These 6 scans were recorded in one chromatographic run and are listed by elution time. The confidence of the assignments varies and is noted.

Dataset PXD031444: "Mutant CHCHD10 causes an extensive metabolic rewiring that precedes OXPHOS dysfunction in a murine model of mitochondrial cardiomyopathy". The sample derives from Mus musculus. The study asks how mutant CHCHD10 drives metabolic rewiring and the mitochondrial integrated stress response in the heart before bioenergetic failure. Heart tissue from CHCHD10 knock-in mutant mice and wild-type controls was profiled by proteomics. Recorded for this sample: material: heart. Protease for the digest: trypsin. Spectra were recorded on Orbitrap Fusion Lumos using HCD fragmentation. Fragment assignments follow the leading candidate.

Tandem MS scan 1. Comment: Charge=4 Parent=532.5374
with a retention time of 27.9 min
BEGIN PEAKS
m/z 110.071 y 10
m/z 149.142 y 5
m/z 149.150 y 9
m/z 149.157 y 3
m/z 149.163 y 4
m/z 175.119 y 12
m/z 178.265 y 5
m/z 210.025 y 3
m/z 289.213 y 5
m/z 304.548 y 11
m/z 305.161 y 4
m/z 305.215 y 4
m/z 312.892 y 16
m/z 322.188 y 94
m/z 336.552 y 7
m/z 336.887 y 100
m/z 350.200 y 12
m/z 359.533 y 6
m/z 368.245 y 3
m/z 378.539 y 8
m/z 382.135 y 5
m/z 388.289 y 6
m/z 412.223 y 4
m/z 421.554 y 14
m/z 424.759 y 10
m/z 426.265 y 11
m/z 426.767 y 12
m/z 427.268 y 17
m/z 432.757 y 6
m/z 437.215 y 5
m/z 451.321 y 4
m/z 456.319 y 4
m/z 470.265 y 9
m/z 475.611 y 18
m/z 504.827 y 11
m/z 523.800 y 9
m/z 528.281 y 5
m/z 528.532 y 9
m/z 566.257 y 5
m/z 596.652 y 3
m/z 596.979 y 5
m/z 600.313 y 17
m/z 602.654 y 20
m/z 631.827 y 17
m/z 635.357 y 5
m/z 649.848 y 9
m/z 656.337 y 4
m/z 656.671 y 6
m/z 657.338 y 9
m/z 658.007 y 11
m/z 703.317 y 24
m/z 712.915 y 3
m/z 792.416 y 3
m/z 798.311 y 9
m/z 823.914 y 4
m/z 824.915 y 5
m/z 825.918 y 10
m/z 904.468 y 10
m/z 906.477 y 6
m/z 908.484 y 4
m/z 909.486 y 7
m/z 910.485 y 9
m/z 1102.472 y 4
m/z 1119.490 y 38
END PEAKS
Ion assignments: 110.071 is immonium H; 175.119 is y_1; 305.161 is y_2-NH3; 305.215 is cleaved tag; 322.188 is y_2; 336.887 is b_3^3+; 382.135 is DHE internal; 437.215 is y_3; 475.611 is b_7^3+; 504.827 is b_3^2+; 528.281 is precursor-NH3^4+; 528.532 is precursor-NH3^4+ M+1; 566.257 is y_4; 602.654 is b_10^3+; 703.317 is y_5; 712.915 is b_7^2+; 824.915 is y_11-H2O^2+; 1102.472 is y_9-NH3; 1119.490 is y_9
Potential peptides: {"(tmtpro)-RK(tmtpro)N(deam)GLMDHEDFR": 0.99}

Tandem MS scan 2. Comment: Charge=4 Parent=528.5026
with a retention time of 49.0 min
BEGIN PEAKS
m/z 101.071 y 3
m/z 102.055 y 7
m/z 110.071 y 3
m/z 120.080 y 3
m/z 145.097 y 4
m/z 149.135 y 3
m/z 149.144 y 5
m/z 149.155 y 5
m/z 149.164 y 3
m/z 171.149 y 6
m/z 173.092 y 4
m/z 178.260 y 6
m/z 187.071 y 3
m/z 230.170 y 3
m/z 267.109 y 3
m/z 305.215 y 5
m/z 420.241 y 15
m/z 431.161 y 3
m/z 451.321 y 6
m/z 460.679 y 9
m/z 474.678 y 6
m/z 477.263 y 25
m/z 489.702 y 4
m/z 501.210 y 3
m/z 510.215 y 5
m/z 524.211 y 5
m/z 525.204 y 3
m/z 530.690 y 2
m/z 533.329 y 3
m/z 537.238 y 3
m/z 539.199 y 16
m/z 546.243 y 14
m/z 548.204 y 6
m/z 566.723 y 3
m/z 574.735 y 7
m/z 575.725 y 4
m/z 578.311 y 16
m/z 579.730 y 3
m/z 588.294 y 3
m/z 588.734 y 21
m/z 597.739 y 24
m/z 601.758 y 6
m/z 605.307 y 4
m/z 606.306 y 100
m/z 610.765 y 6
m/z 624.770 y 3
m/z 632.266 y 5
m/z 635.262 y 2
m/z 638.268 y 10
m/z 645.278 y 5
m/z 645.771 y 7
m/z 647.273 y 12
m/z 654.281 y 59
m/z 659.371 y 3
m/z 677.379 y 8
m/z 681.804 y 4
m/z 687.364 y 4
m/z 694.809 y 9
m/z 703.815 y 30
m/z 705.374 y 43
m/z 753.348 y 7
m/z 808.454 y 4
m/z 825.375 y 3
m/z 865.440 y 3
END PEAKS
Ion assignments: 101.071 is immonium Q; 102.055 is immonium E; 110.071 is immonium H; 145.097 is AT-CO internal; 173.092 is AT internal; 187.071 is GE internal; 305.215 is cleaved tag; 420.241 is b_1; 477.263 is b_2; 537.238 is y_9-H2O^2+; 546.243 is y_9^2+; 578.311 is a_3; 588.294 is b_3-H2O; 601.758 is y_10-H2O^2+; 606.306 is b_3; 610.765 is y_10^2+; 645.771 is y_11-NH3^2+; 654.281 is y_11^2+; 677.379 is a_4; 687.364 is b_4-H2O; 694.809 is y_12-H2O^2+; 703.815 is y_12^2+; 705.374 is b_4; 753.348 is y_13^2+
Potential peptides: {"(tmtpro)-DGEVVSEATQQQHEVL with a calcium ion in place of two protons (+37.947 Da) (unlocalised)": 0.40}

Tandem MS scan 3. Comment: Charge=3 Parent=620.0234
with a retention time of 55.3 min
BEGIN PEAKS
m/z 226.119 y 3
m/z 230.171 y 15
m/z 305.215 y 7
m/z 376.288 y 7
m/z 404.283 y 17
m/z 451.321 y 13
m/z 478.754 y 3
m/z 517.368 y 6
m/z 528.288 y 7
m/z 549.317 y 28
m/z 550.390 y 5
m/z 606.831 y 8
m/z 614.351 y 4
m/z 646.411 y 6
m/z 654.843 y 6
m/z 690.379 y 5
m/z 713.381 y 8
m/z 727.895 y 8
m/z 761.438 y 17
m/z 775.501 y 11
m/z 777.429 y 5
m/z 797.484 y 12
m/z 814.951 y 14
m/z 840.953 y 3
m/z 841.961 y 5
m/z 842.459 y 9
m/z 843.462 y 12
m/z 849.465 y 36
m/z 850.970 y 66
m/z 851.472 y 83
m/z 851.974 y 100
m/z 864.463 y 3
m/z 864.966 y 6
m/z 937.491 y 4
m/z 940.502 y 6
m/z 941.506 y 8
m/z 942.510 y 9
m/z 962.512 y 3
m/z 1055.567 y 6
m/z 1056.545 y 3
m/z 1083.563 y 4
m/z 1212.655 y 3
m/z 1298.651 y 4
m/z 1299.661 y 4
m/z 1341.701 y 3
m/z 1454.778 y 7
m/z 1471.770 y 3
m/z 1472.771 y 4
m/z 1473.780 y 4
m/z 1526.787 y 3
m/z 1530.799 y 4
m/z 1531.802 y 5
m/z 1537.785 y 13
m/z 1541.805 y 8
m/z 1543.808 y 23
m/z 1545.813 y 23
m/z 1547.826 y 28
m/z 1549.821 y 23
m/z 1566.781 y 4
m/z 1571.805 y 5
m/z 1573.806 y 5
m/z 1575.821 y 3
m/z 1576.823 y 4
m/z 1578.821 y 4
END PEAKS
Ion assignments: nothing assigned
Potential peptides: none found

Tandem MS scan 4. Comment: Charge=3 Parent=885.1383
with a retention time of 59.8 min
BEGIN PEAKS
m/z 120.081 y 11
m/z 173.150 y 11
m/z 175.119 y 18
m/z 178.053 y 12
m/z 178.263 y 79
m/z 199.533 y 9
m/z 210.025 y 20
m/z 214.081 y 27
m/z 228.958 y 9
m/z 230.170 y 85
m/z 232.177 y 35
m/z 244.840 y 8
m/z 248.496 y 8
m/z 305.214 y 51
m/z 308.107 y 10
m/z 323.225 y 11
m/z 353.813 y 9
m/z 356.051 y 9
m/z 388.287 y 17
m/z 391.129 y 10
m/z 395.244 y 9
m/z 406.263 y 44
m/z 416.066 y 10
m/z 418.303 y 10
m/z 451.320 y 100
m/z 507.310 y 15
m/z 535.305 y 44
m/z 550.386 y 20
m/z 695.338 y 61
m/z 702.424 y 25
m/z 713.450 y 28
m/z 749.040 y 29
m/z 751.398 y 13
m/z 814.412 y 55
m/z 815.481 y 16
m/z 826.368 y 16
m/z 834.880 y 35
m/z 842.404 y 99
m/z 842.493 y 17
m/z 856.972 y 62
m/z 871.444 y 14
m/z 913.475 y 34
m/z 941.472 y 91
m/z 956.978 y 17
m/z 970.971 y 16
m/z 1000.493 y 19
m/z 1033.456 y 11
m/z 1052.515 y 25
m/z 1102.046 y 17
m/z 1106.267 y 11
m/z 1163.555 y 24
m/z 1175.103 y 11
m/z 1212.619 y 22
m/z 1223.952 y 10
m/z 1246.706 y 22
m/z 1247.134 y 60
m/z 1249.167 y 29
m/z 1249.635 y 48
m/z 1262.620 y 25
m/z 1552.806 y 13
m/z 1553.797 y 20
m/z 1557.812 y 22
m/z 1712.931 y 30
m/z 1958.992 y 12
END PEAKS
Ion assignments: 120.081 is immonium F; 305.214 is cleaved tag; 308.107 is C(cam)F internal; 406.263 is b_1; 451.320 is y_1; 507.310 is a_2; 535.305 is b_2; 550.386 is y_2; 695.338 is b_3; 702.424 is y_6^2+; 713.450 is y_3; 814.412 is a_4; 842.404 is b_4; 842.493 is y_4; 856.972 is y_9^2+; 871.444 is PD(-h2o)DK(tmtpro)E internal; 913.475 is a_5; 941.472 is b_5; 970.971 is b_11^2+; 1000.493 is PD(-h2o)DK(tmtpro)EE internal; 1052.515 is b_12^2+; 1102.046 is b_13^2+; 1712.931 is y_9
Potential peptides: {"(tmtpro)-TEC(cam)FVPD(-h2o)DK(tmtpro)EEYVK(tmtpro)": 0.45, "(tmtpro)-TEC(cam)FVPDD(-h2o)K(tmtpro)EEYVK(tmtpro)": 0.45}

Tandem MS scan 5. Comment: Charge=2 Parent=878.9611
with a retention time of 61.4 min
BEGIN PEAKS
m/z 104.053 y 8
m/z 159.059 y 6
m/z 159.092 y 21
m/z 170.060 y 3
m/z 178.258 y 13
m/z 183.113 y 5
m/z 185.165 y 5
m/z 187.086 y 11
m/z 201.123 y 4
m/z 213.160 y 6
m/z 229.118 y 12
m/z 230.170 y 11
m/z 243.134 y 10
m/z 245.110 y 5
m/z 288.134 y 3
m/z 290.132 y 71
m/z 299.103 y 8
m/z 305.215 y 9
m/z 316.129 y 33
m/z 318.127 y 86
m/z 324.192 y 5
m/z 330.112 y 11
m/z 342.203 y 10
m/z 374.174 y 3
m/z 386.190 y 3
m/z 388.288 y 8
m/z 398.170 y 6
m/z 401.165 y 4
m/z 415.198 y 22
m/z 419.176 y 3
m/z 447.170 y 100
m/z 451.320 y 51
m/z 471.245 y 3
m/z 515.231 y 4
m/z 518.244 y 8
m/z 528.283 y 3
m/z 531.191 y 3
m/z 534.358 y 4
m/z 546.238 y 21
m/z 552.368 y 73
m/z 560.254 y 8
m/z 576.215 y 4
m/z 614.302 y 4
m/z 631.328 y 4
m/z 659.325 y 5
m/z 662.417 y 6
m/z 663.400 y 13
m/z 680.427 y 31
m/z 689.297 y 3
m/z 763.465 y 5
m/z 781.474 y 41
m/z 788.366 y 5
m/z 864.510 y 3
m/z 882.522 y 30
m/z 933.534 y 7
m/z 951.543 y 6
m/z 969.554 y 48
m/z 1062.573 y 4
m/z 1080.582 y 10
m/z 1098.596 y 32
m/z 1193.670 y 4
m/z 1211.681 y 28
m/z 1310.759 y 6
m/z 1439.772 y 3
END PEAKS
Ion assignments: 104.053 is immonium M; 159.092 is immonium W; 185.165 is VL-CO internal; 201.123 is EV-CO internal; 213.160 is VL internal; 229.118 is EV internal; 243.134 is LE internal; 288.134 is WE-CO internal; 290.132 is a_2; 305.215 is cleaved tag; 316.129 is WE internal; 318.127 is b_2; 324.192 is EVL-H2O internal; 342.203 is EVL internal; 415.198 is WEV internal; 419.176 is a_3; 447.170 is b_3; 451.320 is y_1; 471.245 is EVLE internal; 518.244 is a_4; 528.283 is WEVL internal; 534.358 is y_2-H2O; 546.238 is b_4; 552.368 is y_2; 631.328 is a_5; 659.325 is b_5; 662.417 is y_3-H2O; 663.400 is y_3-NH3; 680.427 is y_3; 763.465 is y_4-H2O; 781.474 is y_4; 788.366 is b_6; 864.510 is y_5-H2O; 882.522 is y_5; 951.543 is y_6-H2O; 969.554 is y_6; 1080.582 is y_7-H2O; 1098.596 is y_7; 1193.670 is y_8-H2O; 1211.681 is y_8; 1310.759 is y_9
Potential peptides: {"MWEVLESTTQTK(tmtpro)": 0.99}

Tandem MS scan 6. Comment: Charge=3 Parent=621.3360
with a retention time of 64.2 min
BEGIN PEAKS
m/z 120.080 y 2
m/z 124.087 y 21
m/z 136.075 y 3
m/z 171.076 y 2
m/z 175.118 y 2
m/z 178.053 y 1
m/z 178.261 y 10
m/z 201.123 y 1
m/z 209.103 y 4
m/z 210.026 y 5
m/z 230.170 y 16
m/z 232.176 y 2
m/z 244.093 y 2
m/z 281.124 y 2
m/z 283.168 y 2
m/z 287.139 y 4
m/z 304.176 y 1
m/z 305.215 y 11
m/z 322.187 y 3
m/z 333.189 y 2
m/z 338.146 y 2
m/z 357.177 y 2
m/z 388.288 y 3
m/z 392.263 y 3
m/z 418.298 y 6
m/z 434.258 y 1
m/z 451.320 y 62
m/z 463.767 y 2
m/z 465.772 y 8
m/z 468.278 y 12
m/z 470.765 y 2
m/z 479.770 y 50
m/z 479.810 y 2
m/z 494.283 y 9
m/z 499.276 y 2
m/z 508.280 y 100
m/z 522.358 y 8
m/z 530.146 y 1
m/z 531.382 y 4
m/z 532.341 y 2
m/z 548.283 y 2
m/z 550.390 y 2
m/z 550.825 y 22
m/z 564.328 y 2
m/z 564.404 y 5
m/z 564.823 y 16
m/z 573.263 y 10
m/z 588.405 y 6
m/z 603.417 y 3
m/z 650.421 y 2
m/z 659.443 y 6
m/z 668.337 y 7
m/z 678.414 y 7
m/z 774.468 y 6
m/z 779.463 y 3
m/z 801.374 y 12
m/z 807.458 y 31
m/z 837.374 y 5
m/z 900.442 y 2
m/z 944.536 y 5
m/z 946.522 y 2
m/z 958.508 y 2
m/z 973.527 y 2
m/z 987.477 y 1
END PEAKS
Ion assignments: 175.118 is y_1; 305.215 is cleaved tag; 333.189 is y_3; 418.298 is b_1; 531.382 is b_2; 573.263 is y_5; 588.405 is b_3; 659.443 is b_4; 668.337 is y_6-H2O; 774.468 is b_5; 801.374 is y_7; 900.442 is y_8; 944.536 is b_7-H2O; 987.477 is y_9
Potential peptides: {"(tmtpro)-ILGADTSVDLE(-h2o)ETGR": 0.15, "(tmtpro)-ILGADTSVDLEE(-h2o)TGR": 0.15}